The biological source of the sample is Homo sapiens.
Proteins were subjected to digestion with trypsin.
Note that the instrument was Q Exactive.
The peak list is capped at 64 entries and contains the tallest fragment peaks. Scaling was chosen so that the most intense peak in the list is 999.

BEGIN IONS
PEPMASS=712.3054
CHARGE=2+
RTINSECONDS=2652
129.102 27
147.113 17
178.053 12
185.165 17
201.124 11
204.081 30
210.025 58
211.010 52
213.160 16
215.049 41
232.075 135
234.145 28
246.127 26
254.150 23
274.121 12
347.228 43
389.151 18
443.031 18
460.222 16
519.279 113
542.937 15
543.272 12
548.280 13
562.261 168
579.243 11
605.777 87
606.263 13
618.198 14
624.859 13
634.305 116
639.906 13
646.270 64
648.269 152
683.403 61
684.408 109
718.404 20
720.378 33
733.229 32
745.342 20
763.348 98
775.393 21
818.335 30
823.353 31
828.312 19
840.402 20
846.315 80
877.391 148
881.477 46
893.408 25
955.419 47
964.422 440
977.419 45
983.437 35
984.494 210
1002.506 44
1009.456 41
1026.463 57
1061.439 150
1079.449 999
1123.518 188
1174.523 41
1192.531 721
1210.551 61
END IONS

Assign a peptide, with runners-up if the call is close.
1. AC[+57.0215]IDSNEDGDLSK, probability 0.99

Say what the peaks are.
129.10: y1-18
147.11: y1
201.12: int LS
204.08: a2
232.08: b2
234.15: y2
246.13: int C[+57.0215]I-28
274.12: int C[+57.0215]I
347.23: y3
389.15: int C[+57.0215]ID
519.28: y5
634.31: y6
745.34: y7-18
763.35: y7
877.39: y8
964.42: y9
1061.44: y10-18
1079.45: y10
1174.52: y11-18
1192.53: y11

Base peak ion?
The identity of the m/z 1079.449 peak is y10: the last 10 residues (DSNEDGDLSK), charge 1+.

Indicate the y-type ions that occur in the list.
y1, y2, y3, y5, y6, y7, y8, y9, y10 and y11.